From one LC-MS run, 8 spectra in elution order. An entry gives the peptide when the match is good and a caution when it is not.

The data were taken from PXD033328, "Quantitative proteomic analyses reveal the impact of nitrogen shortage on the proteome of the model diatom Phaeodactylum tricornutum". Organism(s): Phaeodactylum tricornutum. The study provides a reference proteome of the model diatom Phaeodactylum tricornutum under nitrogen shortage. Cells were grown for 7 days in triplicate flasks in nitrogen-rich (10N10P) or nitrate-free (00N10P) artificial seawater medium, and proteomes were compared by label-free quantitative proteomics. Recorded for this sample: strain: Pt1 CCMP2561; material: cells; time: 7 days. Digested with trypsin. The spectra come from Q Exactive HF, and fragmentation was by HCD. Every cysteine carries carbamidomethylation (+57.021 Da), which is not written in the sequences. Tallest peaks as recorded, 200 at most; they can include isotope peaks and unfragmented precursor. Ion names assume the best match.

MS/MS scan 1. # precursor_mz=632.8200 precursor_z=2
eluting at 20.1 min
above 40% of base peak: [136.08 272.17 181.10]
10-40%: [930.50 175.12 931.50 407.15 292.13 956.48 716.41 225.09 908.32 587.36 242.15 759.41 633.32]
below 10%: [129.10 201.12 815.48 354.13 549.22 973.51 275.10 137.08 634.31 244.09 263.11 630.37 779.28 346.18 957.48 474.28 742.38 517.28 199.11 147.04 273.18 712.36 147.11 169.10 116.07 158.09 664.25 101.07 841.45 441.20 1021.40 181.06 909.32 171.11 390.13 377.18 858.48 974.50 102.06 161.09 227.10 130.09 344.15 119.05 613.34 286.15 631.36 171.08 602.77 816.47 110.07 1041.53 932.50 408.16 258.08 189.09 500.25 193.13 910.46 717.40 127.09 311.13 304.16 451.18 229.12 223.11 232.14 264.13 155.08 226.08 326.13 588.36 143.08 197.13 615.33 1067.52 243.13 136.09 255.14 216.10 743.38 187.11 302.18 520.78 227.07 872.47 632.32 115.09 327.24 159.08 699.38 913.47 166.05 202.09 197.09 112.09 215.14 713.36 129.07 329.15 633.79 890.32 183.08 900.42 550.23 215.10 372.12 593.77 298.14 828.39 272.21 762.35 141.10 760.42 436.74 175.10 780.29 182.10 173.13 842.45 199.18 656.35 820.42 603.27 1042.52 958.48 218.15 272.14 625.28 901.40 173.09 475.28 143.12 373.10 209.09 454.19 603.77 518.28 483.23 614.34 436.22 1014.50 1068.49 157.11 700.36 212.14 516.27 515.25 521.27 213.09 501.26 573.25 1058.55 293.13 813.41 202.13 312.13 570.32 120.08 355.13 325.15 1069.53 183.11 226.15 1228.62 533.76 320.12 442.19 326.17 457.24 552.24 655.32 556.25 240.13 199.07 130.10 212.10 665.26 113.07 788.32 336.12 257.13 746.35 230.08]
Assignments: [(136.08, "Y immonium"), (175.12, "y1"), (407.15, "b3"), (292.13, "b2"), (956.48, "y8-NH3"), (759.41, "y6"), (973.51, "y8"), (275.10, "b2-NH3"), (137.08, "Y immonium iso1"), (630.37, "y5"), (346.18, "y3"), (957.48, "y8-NH3 iso1"), (742.38, "y6-NH3"), (517.28, "y4"), (158.09, "y1-NH3"), (101.07, "Q immonium"), (841.45, "y7-NH3"), (390.13, "b3-NH3"), (858.48, "y7"), (974.50, "y8 iso1"), (102.06, "E immonium"), (344.15, "internal DVE"), (613.34, "y5-NH3"), (408.16, "b3 iso1"), (500.25, "y4-NH3"), (232.14, "y2"), (264.13, "a2"), (326.13, "internal DVE-H2O"), (743.38, "y6-NH3 iso1"), (112.09, "R-NH3 immonium"), (329.15, "y3-NH3"), (760.42, "y6 iso1"), (842.45, "y7-NH3 iso1"), (958.48, "y8-NH3 iso2"), (614.34, "y5-NH3 iso1"), (157.11, "y1-H2O"), (501.26, "y4-NH3 iso1"), (293.13, "b2 iso1")]
Sequence: YQDVEIK(+43.01)NGR
Posterior probability: 0.85
Bond coverage: 8 of 9
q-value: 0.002

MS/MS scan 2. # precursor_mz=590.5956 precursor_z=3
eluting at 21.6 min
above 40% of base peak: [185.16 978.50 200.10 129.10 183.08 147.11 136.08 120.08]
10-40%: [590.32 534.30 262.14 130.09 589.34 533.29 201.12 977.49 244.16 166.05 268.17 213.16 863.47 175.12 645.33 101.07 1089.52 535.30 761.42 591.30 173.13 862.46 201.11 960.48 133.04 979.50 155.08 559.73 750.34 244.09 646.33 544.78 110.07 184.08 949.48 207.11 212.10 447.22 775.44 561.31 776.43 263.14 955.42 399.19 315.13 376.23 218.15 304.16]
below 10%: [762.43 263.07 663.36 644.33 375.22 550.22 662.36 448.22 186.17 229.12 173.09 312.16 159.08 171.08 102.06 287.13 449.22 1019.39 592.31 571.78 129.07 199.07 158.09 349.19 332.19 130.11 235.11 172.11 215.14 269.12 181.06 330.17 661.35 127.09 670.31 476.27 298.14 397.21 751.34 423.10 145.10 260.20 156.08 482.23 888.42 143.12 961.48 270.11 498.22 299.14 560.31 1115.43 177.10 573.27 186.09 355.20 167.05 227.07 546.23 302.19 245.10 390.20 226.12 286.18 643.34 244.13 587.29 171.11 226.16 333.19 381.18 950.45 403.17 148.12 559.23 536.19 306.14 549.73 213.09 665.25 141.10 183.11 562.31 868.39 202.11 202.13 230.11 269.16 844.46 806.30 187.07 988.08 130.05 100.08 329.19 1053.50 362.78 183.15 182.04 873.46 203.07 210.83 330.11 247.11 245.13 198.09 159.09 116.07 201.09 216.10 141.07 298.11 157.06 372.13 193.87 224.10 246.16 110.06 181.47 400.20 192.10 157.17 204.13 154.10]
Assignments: [(185.16, "a2"), (200.10, "y3^2"), (129.10, "y1-H2O"), (147.11, "y1"), (120.08, "F immonium"), (262.14, "y2"), (130.09, "y1-NH3"), (213.16, "b2"), (101.07, "Q immonium"), (133.04, "C(cam) immonium"), (110.07, "H immonium"), (212.10, "internal ATG-H2O"), (263.14, "y2 iso1"), (399.19, "y3"), (186.17, "a2 iso1"), (102.06, "E immonium"), (130.11, "y1-H2O iso1"), (482.23, "y4-CH4SO"), (546.23, "y4"), (244.13, "y2-H2O"), (148.12, "y1 iso1"), (306.14, "internal TGF"), (230.11, "internal ATG"), (400.20, "y3 iso1")]
Sequence: LVATGFCSQEEM(+15.99)HDK selected as M+2
Posterior probability: 0.40

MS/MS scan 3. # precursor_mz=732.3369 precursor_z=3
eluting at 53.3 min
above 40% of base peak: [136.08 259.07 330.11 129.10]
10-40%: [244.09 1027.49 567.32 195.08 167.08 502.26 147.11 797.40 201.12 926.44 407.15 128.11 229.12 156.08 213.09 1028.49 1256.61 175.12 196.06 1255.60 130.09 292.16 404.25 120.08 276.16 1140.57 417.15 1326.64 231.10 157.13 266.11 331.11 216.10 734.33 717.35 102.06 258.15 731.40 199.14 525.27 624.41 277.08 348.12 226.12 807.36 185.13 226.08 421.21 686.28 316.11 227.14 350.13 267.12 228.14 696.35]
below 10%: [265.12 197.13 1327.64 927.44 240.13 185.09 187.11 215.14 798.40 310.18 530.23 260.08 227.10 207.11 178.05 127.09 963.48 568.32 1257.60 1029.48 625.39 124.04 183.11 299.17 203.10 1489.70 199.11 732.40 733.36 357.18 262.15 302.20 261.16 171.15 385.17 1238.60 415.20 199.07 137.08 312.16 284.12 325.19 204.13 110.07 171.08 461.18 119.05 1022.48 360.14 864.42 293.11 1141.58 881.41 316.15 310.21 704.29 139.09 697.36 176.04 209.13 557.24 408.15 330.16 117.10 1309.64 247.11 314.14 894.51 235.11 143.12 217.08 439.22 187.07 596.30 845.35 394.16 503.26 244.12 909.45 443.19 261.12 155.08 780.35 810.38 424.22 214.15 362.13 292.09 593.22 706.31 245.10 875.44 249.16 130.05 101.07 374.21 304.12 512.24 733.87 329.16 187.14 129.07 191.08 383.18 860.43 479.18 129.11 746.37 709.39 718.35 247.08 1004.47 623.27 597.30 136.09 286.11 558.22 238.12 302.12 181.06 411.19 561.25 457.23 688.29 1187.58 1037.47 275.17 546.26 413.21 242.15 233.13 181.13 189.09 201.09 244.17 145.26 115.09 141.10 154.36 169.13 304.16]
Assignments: [(136.08, "Y immonium"), (259.07, "b2-H2O"), (330.11, "b3-H2O"), (129.10, "y1-H2O"), (1027.49, "y8"), (567.32, "y4"), (147.11, "y1"), (797.40, "y6"), (926.44, "y7"), (407.15, "internal NEY"), (213.09, "b2-CH4SO"), (1028.49, "y8 iso1"), (1256.61, "y10 iso1"), (1255.60, "y10"), (130.09, "y1-NH3"), (404.25, "y3"), (276.16, "y2"), (1140.57, "y9"), (1326.64, "y11"), (331.11, "b3-H2O iso1"), (102.06, "a1"), (258.15, "y2-H2O"), (277.08, "b2"), (348.12, "b3"), (421.21, "internal EYK"), (686.28, "b6-H2O"), (350.13, "internal YAD"), (696.35, "y5"), (1327.64, "y11 iso1"), (927.44, "y7 iso1"), (798.40, "y6 iso1"), (260.08, "b2-H2O iso1"), (568.32, "y4 iso1"), (299.17, "internal ALN"), (1489.70, "y12"), (357.18, "internal LNE"), (137.08, "Y immonium iso1"), (284.12, "b3-CH4SO"), (704.29, "b6"), (697.36, "y5 iso1"), (557.24, "b5-H2O"), (408.15, "internal NEY iso1"), (394.16, "internal TEY"), (558.22, "b5-NH3")]
Sequence: EM(+15.99)ALNEYADLTETEYKEK selected as M+2
Posterior probability: 0.99
Bond coverage: 14 of 17
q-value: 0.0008

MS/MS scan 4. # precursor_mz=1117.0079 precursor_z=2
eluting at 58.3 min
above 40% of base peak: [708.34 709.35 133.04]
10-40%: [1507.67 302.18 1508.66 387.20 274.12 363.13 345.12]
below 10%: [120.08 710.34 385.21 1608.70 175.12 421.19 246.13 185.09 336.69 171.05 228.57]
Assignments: [(708.34, "y6"), (709.35, "y6 iso1"), (133.04, "C(cam) immonium"), (1507.67, "y13"), (387.20, "y3"), (274.12, "internal CL"), (363.13, "b3"), (345.12, "b3-H2O"), (120.08, "F immonium"), (1608.70, "y14"), (175.12, "y1"), (421.19, "internal CLF"), (246.13, "internal CL-CO"), (185.09, "b2-H2O")]
Sequence: TTCLFTPTEDLEDPSHPDR selected as M+2
Posterior probability: 0.90
Bond coverage: 6 of 18
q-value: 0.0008

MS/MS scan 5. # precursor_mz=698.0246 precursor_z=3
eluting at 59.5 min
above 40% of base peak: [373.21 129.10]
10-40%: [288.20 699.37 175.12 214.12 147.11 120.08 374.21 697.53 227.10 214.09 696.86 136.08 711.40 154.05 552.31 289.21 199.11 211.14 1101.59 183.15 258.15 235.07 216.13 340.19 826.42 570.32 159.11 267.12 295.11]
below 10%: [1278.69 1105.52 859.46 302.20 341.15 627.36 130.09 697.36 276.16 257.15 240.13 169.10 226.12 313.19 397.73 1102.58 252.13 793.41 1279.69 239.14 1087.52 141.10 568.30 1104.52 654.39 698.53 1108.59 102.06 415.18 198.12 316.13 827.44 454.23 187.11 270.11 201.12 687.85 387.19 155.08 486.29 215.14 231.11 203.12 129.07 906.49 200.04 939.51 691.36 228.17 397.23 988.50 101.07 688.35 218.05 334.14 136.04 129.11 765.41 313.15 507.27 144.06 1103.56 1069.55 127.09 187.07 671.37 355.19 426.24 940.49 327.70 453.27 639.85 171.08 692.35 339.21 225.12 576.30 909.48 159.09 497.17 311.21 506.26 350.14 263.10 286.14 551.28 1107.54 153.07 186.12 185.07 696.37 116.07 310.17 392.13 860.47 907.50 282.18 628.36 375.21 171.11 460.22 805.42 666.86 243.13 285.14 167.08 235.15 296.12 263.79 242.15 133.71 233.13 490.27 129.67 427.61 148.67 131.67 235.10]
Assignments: [(373.21, "y3"), (129.10, "y1-H2O"), (147.11, "y1"), (120.08, "F immonium"), (374.21, "y3 iso1"), (711.40, "y7"), (258.15, "y2-H2O"), (340.19, "internal PLE"), (826.42, "y8"), (159.11, "a2"), (1278.69, "y12"), (341.15, "internal DGPA"), (130.09, "y1-NH3"), (276.16, "y2"), (169.10, "b2-H2O"), (226.12, "internal GPA"), (313.19, "internal SKP"), (1279.69, "y12 iso1"), (568.30, "internal PLEID"), (654.39, "y6"), (102.06, "E immonium"), (415.18, "internal EIDG"), (316.13, "b3-H2O"), (187.11, "b2"), (270.11, "internal DGP"), (486.29, "y4"), (939.51, "y9"), (691.36, "precursor-NH3^3"), (334.14, "b3"), (355.19, "y3-H2O"), (327.70, "y6^2"), (453.27, "internal PLEI"), (639.85, "y12^2"), (339.21, "internal GPAI"), (497.17, "internal SM(+15.99)FD"), (350.14, "internal FDS"), (282.18, "internal PAI"), (375.21, "y3 iso2")]
Sequence: VSM(+15.99)FDSKPLEIDGPAIPEK selected as M+3
Posterior probability: 0.99
Bond coverage: 11 of 18
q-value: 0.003

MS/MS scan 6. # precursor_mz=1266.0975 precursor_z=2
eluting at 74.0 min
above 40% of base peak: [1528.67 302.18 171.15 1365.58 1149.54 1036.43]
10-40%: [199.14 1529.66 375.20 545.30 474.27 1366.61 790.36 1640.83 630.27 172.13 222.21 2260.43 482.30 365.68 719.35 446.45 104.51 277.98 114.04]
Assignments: [(1528.67, "y13"), (171.15, "a2"), (1365.58, "y12"), (1149.54, "y10"), (1036.43, "y9"), (199.14, "b2"), (1529.66, "y13 iso1"), (375.20, "y3"), (545.30, "y5"), (474.27, "y4"), (482.30, "b5-H2O")]
Sequence: VVLTSSCAAIYTDISECDAVNNK selected as M+1
Posterior probability: 0.90
Bond coverage: 8 of 22
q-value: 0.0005

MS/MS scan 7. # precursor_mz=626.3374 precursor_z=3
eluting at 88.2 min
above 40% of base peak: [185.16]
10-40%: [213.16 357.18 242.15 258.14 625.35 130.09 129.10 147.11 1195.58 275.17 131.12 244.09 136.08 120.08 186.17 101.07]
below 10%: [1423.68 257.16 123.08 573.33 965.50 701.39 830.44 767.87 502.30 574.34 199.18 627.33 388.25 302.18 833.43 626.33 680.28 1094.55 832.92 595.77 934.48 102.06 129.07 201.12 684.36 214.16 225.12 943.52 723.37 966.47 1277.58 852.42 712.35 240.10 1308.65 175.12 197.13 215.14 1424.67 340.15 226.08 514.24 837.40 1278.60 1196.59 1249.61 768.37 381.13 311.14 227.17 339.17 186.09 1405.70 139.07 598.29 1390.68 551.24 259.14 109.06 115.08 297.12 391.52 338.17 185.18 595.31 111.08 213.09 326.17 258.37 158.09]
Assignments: [(185.16, "a2"), (213.16, "b2"), (357.18, "internal LQD"), (242.15, "internal LQ"), (258.14, "y2-NH3"), (130.09, "y1-NH3"), (129.10, "y1-H2O"), (147.11, "y1"), (1195.58, "y10"), (275.17, "y2"), (244.09, "internal QD"), (186.17, "a2 iso1"), (101.07, "Q immonium"), (1423.68, "y12"), (257.16, "y2-H2O"), (573.33, "y5"), (701.39, "y6"), (830.44, "y7"), (767.87, "y13-NH3^2"), (502.30, "y4"), (574.34, "y5 iso1"), (199.18, "internal IL-CO"), (388.25, "y3"), (833.43, "y14^2 iso1"), (1094.55, "y9"), (832.92, "y14^2"), (934.48, "b8"), (102.06, "E immonium"), (684.36, "y6-NH3"), (214.16, "b2 iso1"), (943.52, "y8"), (712.35, "y12^2"), (1308.65, "y11"), (197.13, "internal IT-H2O"), (215.14, "internal IT"), (1424.67, "y12 iso1"), (1196.59, "y10 iso1"), (768.37, "y13-NH3^2 iso1"), (227.17, "internal IL"), (186.09, "internal AN"), (1405.70, "y12-H2O"), (598.29, "y10^2"), (259.14, "y2-NH3 iso1"), (158.09, "internal AN-CO")]
Sequence: VILQDITELEQANLQK plus a sodium ion in place of a proton (+21.982 Da), site not determined
Posterior probability: 0.90

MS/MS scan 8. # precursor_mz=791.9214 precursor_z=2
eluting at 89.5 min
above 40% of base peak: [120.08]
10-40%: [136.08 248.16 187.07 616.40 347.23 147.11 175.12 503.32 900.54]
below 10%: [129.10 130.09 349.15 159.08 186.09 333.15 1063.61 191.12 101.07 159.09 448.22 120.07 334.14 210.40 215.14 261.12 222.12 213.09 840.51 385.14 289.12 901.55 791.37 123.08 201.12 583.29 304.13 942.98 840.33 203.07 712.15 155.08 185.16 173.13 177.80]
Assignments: [(120.08, "F immonium"), (136.08, "Y immonium"), (248.16, "y2"), (187.07, "b2"), (616.40, "y6"), (347.23, "y3"), (147.11, "y1"), (503.32, "y5"), (900.54, "y9"), (129.10, "y1-H2O"), (130.09, "y1-NH3"), (349.15, "internal GQY"), (159.08, "a2"), (186.09, "internal GQ"), (333.15, "internal FGQ"), (1063.61, "y10"), (101.07, "Q immonium"), (448.22, "internal YANV"), (334.14, "b3"), (901.55, "y9 iso1"), (201.12, "internal VT"), (173.13, "internal VT-CO")]
Sequence: DAFGQYANVIGVVTK selected as M+1
Posterior probability: 0.99
Bond coverage: 9 of 14
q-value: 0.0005